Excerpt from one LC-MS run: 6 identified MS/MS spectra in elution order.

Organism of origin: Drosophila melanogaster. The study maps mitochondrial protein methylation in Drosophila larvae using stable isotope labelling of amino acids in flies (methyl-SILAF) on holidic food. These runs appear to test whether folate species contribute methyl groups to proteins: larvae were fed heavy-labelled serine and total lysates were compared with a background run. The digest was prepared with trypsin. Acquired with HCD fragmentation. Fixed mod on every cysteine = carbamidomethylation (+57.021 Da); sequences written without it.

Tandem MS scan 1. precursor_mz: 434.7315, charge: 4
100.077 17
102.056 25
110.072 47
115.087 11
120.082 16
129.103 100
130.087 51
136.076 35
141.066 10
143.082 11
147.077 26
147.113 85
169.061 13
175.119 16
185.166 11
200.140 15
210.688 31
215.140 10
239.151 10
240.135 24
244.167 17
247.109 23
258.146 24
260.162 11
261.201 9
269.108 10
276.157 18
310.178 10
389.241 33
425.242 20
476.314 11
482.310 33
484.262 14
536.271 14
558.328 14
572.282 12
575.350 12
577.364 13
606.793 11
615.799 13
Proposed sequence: EGVVRPEHEQSVLEK (prob. 90%)
Fragment assignments:
147.113  y1 +K
276.157  y2 +E
389.241  y3 +L
484.262  y12^3
129.103  y1-H2O
130.087  y1-NH3
169.061  b2-H2O
572.282  b10-H2O^2
615.799  b11-H2O^2
102.056  a1
258.146  a3
110.072  imm H

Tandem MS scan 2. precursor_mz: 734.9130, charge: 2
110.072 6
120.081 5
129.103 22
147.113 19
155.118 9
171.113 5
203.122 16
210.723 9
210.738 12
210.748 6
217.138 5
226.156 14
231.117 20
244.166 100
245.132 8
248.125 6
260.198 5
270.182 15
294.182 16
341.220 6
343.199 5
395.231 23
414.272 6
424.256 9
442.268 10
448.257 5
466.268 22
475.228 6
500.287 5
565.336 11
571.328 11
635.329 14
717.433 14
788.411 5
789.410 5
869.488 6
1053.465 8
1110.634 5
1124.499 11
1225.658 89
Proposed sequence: AREQVATLIGADPK (prob. 90%)
Fragment assignments:
147.113  y1 +K
244.166  y2 +P
869.488  b8
1110.634  b11 +IGA
1225.658  b12 +D
129.103  y1-H2O
226.156  y2-H2O

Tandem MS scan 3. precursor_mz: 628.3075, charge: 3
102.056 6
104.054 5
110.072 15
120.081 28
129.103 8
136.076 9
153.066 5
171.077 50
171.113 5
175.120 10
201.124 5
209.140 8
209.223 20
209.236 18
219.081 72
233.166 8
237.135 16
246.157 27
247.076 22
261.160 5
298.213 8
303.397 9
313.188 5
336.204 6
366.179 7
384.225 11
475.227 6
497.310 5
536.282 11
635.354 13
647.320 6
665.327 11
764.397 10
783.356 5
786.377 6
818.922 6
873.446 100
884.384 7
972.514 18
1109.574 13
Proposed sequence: DMEGLEVHVPSTINDAR (prob. 90%)
Fragment assignments:
175.120  y1 +R
246.157  y2 +A
475.227  y4 +ND
873.446  y8
972.514  y9 +V
1109.574  y10 +H
818.922  y15^2
247.076  b2 +DM
219.081  a2
171.113  internal GL
209.140  internal VH-CO
237.135  internal VH
336.204  internal VHV
366.179  internal EVH
102.056  imm E
104.054  imm M
110.072  imm H

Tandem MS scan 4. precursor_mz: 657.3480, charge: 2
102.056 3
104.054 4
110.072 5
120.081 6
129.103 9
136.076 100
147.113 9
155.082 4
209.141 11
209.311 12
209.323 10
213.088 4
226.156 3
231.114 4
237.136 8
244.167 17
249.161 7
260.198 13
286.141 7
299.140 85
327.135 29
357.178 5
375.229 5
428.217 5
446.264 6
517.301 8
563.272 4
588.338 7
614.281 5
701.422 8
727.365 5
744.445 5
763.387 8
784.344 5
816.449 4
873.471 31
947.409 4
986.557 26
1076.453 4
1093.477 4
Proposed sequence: YYIGDLAAADIK as its M+1 isotope (prob. 90%)
Fragment assignments:
147.113  y1 +K
260.198  y2 +I
375.229  y3 +D
446.264  y4 +A
517.301  y5 +A
588.338  y6 +A
701.422  y7 +L
816.449  y8 +D
873.471  y9 +G
986.557  y10 +I
327.135  b2 +YY
129.103  y1-H2O
299.140  a2
286.141  internal IGD
357.178  internal GDLA
136.076  imm Y

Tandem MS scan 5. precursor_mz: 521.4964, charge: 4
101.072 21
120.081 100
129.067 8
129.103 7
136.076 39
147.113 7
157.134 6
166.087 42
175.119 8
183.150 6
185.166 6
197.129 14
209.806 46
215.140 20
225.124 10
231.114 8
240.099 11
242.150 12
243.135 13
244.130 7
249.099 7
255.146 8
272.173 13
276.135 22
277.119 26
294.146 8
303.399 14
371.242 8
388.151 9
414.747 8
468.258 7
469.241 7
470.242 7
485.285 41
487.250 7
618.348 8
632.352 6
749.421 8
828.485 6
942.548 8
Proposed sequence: YCHEKPDLMNYFNVPR (prob. 90%)
Fragment assignments:
175.119  y1 +R
272.173  y2 +P
371.242  y3 +V
485.285  y4 +N
632.352  y5 +F
255.146  y2-NH3
468.258  y4-NH3
120.081  imm F
136.076  imm Y

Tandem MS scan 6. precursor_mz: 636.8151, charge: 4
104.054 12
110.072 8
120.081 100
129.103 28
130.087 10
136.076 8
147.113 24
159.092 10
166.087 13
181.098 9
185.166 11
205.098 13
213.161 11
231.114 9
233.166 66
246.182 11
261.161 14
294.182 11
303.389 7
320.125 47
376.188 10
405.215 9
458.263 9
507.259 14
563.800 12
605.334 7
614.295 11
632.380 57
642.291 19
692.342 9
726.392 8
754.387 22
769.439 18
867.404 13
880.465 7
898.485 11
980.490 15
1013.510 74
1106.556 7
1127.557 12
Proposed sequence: [-17.0265]-QFGSDGKTDMLKFPEFQFPDVK (prob. 90%)
Fragment assignments:
147.113  y1 +K
246.182  y2 +V
458.263  y4 +PD
605.334  y5 +F
880.465  y7 +FQ
1106.556  y9 +PE
129.103  y1-H2O
130.087  y1-NH3
231.114  a2
104.054  imm M
120.081  imm F